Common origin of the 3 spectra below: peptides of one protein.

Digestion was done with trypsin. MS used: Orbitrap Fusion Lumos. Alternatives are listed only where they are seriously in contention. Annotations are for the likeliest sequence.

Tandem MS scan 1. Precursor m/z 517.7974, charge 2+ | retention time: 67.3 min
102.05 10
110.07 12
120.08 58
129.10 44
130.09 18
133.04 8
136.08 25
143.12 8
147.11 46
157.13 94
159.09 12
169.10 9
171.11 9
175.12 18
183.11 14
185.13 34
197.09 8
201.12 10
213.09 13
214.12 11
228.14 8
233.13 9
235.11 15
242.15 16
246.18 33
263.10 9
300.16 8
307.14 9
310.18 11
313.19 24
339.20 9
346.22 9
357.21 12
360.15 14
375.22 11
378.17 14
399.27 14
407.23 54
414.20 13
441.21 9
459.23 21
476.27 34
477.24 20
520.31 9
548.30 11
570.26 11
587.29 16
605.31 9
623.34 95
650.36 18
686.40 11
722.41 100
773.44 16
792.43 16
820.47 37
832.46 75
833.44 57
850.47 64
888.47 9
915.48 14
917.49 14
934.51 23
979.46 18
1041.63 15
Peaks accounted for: 147.11 = y1, 246.18 = y2, 375.22 = y3, 476.27 = y4, 623.34 = y5, 722.41 = y6, 850.47 = y7, 185.13 = b2, 313.19 = b3, 129.10 = y1-H2O, 130.09 = y1-NH3, 357.21 = y3-H2O, 832.46 = y7-H2O, 833.44 = y7-NH3, 157.13 = a2, 228.14 = int QV, 242.15 = int LQ, 360.15 = int FTE-H2O, 378.17 = int FTE, 102.05 = immonium E, 120.08 = immonium F
Top candidate: ALQVFTEVK (prob. 99%)

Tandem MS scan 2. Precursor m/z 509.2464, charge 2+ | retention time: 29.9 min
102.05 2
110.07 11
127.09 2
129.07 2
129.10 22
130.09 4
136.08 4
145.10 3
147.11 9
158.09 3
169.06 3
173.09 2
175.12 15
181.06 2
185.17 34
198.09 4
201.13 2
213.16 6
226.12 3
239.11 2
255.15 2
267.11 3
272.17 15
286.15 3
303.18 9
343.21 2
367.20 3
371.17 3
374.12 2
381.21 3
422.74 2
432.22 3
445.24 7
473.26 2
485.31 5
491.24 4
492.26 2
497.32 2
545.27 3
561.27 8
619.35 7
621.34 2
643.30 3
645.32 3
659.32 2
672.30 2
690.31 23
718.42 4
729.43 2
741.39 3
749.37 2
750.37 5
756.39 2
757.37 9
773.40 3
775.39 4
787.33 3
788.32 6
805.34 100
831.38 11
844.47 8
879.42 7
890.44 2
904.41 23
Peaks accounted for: 175.12 = y1, 303.18 = y2, 432.22 = y3, 561.27 = y4, 690.31 = y5, 805.34 = y6, 904.41 = y7, 213.16 = b2, 158.09 = y1-NH3, 286.15 = y2-NH3, 672.30 = y5-H2O, 787.33 = y6-H2O, 788.32 = y6-NH3, 185.17 = a2, 374.12 = int DEE, 102.05 = immonium E
Top candidate: LVDEEEQR (prob. 99%)

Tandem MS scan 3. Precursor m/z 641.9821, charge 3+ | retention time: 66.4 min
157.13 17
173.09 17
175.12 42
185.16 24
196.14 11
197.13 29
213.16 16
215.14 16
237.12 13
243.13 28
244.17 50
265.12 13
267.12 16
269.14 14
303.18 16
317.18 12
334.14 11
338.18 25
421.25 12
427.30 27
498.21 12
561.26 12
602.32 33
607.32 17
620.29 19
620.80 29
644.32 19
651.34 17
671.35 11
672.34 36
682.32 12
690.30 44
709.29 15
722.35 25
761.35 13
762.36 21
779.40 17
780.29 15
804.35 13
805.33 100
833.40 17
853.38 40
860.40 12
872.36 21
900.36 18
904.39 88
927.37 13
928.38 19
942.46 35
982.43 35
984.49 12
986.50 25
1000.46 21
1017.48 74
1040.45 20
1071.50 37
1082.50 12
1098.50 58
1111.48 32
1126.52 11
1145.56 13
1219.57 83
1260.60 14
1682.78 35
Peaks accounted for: 175.12 = y1, 303.18 = y2, 561.26 = y4, 690.30 = y5, 805.33 = y6, 904.39 = y7, 1017.48 = y8, 1145.56 = y9, 1260.60 = y10, 1682.78 = y14, 1000.46 = y8-NH3, 761.35 = b7-H2O
Top candidate: QISTYADKLVDEEEQR (prob. 99%)

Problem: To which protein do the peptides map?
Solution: ATP synthase subunit b (g.19717, A0A1B6FY04, Cuerna arida).

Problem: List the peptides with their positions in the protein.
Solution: QISTYADKLVDEEEQR (137-152), LVDEEEQR (145-152), ALQVFTEVK (204-212).

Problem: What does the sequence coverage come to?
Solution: 9% of the sequence (25 out of 268 residues).